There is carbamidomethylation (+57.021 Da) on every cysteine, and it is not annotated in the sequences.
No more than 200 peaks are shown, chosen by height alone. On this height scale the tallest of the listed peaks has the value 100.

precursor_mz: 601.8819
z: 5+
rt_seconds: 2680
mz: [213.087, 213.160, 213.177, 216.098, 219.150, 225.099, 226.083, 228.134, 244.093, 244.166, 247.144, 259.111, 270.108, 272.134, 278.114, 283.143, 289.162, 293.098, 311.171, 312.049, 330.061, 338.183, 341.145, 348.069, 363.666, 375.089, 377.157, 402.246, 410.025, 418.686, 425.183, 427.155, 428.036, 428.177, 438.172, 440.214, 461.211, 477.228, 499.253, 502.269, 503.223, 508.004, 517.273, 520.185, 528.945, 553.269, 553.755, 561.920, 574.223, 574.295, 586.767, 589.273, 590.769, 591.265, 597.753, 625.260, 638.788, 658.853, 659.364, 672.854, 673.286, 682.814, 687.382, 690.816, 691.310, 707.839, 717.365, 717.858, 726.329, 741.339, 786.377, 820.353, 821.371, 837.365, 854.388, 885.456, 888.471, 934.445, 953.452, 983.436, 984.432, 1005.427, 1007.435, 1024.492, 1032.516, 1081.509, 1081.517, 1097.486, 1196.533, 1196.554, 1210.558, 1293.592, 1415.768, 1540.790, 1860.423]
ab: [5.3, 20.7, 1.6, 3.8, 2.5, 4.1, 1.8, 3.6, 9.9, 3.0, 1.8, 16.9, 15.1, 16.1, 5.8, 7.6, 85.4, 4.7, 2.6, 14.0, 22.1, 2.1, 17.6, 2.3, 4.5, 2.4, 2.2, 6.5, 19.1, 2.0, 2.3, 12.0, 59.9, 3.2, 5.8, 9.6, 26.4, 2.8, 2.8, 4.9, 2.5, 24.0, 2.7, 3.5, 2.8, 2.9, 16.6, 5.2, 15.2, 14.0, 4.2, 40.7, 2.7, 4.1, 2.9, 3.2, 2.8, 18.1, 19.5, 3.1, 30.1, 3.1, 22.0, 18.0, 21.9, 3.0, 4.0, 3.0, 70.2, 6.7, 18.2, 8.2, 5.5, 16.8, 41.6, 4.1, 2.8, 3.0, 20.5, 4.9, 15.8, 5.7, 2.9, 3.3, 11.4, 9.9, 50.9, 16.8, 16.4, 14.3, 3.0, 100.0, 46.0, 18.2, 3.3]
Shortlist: {"VLSDSHFVFYNNTTSPDGAVQHQGDNR": 0.99}
PTMs: none
Monoisotopic mass: 3004.3700 Da
Precursor mass error: +1.0 ppm
Intensity explained: 54%
Backbone bonds with an ion: 16 of 26
Precursor neutral mass: 3004.373 Da
Identified fragments: 213.087 int PD, 213.160 b2, 216.098 int NT, 219.150 int FV-CO, 225.099 int SH, 228.134 int VQ, 244.093 int DGA, 247.144 int FV, 270.108 int PDG, 272.134 y2-NH3, 278.114 int YN, 289.162 y2, 341.145 int PDGA, 363.666 y6^2, 418.686 y7-H2O^2, 425.183 int FYN, 427.155 int SDSH, 438.172 int HQGD, 440.214 int PDGAV, 461.211 y4, 477.228 y8^2, 589.273 y5, 638.788 y12-NH3^2, 690.816 y13^2, 726.329 y6, 741.339 y14^2, 786.377 b7, 837.365 y7-NH3, 854.388 y7, 885.456 b8, 953.452 y8, 1024.492 y9, 1032.516 b9, 1081.517 y10, 1196.533 y11, 1293.592 y12

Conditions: Protease for the digest: trypsin.